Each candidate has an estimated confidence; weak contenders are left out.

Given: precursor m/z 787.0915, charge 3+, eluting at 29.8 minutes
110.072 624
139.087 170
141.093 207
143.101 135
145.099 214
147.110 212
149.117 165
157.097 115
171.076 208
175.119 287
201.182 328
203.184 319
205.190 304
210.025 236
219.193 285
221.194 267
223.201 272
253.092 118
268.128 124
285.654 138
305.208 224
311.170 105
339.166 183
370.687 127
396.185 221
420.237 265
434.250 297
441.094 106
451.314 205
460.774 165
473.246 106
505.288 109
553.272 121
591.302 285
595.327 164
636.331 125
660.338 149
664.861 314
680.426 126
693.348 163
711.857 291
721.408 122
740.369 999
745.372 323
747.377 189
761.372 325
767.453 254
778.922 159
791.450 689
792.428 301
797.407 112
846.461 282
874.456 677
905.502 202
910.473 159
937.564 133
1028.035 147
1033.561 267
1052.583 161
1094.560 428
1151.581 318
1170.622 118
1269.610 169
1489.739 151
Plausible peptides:
1. [iTRAQ8plex]-EAMGVLQHHDAVSGTAK[iTRAQ8plex] - 0.99
Monoisotopic mass: 2358.2575 Da | Precursor error: -2.1 ppm | Share of listed intensity explained: 26% | Bond coverage: 14 of 16 | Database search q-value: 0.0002 | From protein: Alpha-mannosidase (C7M84_021358, A0A3R7QZR3) | Precursor neutral mass: 2358.253 Da | Residues whose order the peaks leave open: G14-A16
Fragment ions: 110.072: immonium H; 792.428: b5; 434.250: b1; 711.857: b10 2+; 1033.561: b7; 767.453: y5; 451.314: y1; 905.502: b6; 747.377: b11 2+; 460.774: y7-NH3 2+; 595.327: y9 2+; 693.348: b4; 1052.583: y8; 937.564: y7; 680.426: y4; 636.331: b3; 1170.622: b8; 505.288: b2

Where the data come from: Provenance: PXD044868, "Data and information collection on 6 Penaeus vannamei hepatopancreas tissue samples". The specimen is from Penaeus vannamei. Experimental condition: material: hepatopancreas; treatment: white spot syndrome virus infection; time: 12 h post infection. The proteins underwent trypsin digestion. Instrument of acquisition: Q Exactive HF.